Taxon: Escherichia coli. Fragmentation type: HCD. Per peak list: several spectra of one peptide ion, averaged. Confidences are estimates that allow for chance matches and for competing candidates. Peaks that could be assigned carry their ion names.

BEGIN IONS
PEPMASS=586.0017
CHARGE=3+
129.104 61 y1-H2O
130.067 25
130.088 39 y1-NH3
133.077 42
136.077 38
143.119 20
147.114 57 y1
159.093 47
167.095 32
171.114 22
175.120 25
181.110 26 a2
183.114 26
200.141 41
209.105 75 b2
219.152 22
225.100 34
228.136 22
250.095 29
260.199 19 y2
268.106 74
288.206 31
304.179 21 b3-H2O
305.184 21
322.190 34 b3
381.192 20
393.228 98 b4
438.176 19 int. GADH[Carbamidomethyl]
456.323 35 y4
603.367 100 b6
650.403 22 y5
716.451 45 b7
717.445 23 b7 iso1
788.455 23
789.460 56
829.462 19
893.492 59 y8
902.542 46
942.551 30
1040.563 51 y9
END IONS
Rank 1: HAIAPLLFGADH[Carbamidomethyl]PVLK [almost certain, 98%]
Intensity explained: 51%
Bonds covered: 10 of 15
Taxon: Escherichia coli